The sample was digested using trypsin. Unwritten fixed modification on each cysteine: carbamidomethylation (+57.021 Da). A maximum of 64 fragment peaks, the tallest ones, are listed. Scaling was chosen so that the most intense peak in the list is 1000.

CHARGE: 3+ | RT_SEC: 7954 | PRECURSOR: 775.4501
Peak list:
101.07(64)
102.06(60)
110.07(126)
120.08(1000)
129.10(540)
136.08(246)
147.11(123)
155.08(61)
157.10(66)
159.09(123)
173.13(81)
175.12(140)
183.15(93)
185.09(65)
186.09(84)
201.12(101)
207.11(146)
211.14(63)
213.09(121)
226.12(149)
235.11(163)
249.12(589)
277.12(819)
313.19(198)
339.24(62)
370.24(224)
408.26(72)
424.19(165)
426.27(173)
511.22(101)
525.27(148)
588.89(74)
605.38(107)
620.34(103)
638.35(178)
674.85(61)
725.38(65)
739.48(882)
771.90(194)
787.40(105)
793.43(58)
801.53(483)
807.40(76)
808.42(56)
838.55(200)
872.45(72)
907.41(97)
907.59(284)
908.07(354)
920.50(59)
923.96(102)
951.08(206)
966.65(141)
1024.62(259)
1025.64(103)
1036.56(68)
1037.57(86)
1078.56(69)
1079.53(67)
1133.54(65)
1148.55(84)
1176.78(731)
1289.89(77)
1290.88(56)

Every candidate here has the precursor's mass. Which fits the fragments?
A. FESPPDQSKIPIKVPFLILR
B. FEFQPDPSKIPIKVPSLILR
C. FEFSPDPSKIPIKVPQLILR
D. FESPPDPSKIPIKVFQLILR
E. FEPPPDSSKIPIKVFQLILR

FEFSPDPSKIPIKVPQLILR, labeled C.

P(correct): 0.99
Peak labels: [(101.07, "immonium Q"), (102.06, "immonium E"), (120.08, "immonium F"), (157.10, "int(SP-CO)"), (175.12, "y1"), (183.15, "int(IP-CO)"), (185.09, "int(SP)"), (207.11, "int(FS-CO)"), (211.14, "int(IP)"), (213.09, "int(PD)"), (226.12, "int(PQ)"), (235.11, "int(FS)"), (249.12, "a2"), (277.12, "b2"), (313.19, "int(PSK)"), (339.24, "int(KIP)"), (370.24, "y6²⁺"), (424.19, "b3"), (426.27, "int(PSKI)"), (511.22, "b4"), (525.27, "int(PDPSK)"), (588.89, "y10²⁺"), (638.35, "int(PDPSKI)"), (739.48, "y6"), (793.43, "b14²⁺"), (801.53, "y14²⁺"), (838.55, "y7"), (951.08, "y17²⁺"), (966.65, "y8"), (1024.62, "y18²⁺"), (1148.55, "b10"), (1176.78, "y10")]